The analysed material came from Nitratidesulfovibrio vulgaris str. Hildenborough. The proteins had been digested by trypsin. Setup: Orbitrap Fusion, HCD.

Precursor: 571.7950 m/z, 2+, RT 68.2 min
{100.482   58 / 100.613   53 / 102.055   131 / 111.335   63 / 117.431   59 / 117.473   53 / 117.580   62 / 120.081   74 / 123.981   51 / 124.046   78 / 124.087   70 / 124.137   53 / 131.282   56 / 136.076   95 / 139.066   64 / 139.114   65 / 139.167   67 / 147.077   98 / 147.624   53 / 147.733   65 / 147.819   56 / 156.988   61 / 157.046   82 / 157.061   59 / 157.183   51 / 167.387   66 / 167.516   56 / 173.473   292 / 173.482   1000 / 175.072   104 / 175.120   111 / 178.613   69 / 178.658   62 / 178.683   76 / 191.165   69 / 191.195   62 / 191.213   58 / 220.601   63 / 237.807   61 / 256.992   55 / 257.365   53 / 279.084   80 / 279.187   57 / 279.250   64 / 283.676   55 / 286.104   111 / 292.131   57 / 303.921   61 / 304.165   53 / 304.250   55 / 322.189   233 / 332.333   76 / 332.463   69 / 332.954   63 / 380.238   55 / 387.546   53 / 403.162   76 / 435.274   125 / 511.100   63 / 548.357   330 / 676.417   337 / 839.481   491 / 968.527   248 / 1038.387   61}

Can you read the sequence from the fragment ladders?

Precursor at m/z 571.7950 and 2+, hence neutral mass 1141.575 Da.

y series, read from the C-terminus, starting from water plus a proton (19.018):
y1 175.120: +156.102 = R
y2 322.189: +147.069 = F
y3 435.274: +113.085 = L/I
y4 548.357: +113.083 = L/I
y5 676.417: +128.060 = Q
y6 839.481: +163.064 = Y
y7 968.527: +129.046 = E
From the final y ion to the whole peptide (MH+): 174.06 = a mass that would fit S + S

Result: <gap 174.06>EYQLLFR, incomplete where a mass is shown. Any L could be I.

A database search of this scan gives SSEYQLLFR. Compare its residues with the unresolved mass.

The gap of 174.06 is SS, calculated 174.064.
The whole peptide comes to 1141.577 Da, against 1141.575 measured.

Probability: 99%
Fragment matches:
  102.06 imm E
  120.08 imm F
  136.08 imm Y
  147.08 a2
  157.06 b2-H2O
  175.07 b2
  175.12 y1
  286.10 b3-H2O
  322.19 y2
  435.27 y3
  548.36 y4
  676.42 y5
  839.48 y6
  968.53 y7